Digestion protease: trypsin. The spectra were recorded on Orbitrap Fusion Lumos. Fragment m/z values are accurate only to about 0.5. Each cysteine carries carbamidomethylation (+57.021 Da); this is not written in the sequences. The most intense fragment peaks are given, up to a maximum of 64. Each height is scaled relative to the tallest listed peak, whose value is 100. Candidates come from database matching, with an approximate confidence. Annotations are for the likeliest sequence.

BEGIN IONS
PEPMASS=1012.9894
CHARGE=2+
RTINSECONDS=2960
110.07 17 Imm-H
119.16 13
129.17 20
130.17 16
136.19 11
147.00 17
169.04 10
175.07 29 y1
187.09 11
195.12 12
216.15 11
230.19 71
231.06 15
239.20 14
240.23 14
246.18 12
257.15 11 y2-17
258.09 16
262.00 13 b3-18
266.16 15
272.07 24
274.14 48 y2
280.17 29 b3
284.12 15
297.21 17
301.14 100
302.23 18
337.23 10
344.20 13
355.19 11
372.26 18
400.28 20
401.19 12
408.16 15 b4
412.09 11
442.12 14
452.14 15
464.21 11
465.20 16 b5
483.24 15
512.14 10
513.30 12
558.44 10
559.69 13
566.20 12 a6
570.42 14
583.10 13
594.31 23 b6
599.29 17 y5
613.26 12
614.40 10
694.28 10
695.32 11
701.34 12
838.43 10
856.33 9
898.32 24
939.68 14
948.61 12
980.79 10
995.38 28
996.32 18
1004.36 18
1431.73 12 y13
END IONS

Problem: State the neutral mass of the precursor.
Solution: 2023.964 Da; that is (m/z − 1.00728) times 2.

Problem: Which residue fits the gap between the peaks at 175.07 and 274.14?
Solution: Observed difference: 99.07. Matching residue: valine (V). Residue mass: 99.07.

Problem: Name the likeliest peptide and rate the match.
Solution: {"AAHQGEPQFGSQSTPLDVR": "firm, 99%"}